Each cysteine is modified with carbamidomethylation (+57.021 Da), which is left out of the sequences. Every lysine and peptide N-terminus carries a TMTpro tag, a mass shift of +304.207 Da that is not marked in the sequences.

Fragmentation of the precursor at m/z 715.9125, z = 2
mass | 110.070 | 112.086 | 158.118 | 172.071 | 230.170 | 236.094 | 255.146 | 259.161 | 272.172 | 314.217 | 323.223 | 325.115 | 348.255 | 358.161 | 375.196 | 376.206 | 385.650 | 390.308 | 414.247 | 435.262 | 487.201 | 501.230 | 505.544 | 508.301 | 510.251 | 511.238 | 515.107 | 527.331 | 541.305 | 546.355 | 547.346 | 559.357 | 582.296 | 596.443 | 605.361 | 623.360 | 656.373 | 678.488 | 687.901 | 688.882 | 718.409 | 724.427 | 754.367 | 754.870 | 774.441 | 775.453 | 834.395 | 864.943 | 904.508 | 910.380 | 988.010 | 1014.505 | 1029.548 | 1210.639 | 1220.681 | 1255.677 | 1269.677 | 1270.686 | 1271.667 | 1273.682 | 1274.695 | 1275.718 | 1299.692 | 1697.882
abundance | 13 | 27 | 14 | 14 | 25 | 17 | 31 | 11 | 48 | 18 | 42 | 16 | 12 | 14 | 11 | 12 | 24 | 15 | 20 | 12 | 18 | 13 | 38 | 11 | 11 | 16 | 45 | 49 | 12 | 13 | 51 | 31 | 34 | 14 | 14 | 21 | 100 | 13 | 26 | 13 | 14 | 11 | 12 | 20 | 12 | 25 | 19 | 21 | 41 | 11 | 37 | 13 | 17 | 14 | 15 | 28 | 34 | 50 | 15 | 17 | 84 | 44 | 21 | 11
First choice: LEIDEIAAPR, 99%
Modifications: only the fixed ones | Molecular formula: C57[13C]7H108N14[15N]2O20 | Monoisotopic mass: 1429.8101 Da | Intensity explained: 27% | Backbone bonds with an ion: 5 of 9 | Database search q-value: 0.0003 | From protein: N(6)-adenosine-methyltransferase non-catalytic subunit METTL14 (METTL14, Q9HCE5) | Location: 219-228 | Protein's organism: Homo sapiens
Assignments:
112.086 → immonium R-17
255.146 → y2-17
272.172 → y2
358.161 → int EID
390.308 → a1
414.247 → y4
487.201 → int EIDE
527.331 → y5
547.346 → b2
656.373 → y6
754.367 → y7-17
775.453 → b4

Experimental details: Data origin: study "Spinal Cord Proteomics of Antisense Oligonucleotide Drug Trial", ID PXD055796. The biological material was derived from Homo sapiens. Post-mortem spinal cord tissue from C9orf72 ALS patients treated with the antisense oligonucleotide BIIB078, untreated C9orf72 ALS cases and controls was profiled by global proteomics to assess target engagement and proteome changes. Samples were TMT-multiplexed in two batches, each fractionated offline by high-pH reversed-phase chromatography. Sample conditions: run type: fraction series; material: spinal cord tissue; extract: high-pH reversed-phase peptide fraction; fraction: 62. Digest: trypsin. Data were collected with HCD fragmentation on Orbitrap Astral.